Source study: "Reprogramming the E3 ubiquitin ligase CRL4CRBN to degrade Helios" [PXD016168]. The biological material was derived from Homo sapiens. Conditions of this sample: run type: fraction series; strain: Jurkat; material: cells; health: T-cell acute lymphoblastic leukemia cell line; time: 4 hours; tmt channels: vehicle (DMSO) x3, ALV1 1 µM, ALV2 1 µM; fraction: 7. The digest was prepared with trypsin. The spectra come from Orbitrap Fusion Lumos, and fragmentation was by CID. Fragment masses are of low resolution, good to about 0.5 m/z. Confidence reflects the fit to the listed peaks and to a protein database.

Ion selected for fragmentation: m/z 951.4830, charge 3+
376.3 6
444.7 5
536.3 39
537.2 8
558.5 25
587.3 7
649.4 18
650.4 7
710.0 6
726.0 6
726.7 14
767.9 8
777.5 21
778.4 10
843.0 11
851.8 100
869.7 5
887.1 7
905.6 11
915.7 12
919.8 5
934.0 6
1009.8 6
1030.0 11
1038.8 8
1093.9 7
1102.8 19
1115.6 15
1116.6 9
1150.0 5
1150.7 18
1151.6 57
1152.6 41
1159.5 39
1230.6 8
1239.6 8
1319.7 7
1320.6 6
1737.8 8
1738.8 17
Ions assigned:
y1 +K(+229.16)	376.3
y2 +C(+57.02)	536.3
y3 +I	649.4
y4 +Q	777.5
y5 +Q	905.6
y7 +PL	1115.6
y7(2+)	558.5
y10(2+) +TSD	710.0
y13(2+) +PAD	851.8
y14(2+) +A	887.1
y15(2+) +G	915.7
y17(2+) +TS	1009.8
b11	1151.6
b13 +PA	1319.7
b17	1737.8
b20(2+) +PLQ	1038.8
b21(2+) +Q	1102.8
b22(2+) +I	1159.5
y2+i	537.2
y3+i	650.4
y4+i	778.4
y7+i	1116.6
b11+i	1152.6
b13+i	1320.6
Plausible peptides:
1. DIIEHLNTSGAPADTSDPLQQIC(+57.02)K(+229.16) (confident)
Mods: carbamidomethylation on C23 and a TMT 6/10/11-plex tag on K24 | Matched intensity: 77% | Bonds covered: 12 of 23 | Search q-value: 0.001 | Protein: Nuclear pore glycoprotein p62 (NUP62, P37198) | Position in protein: 453-476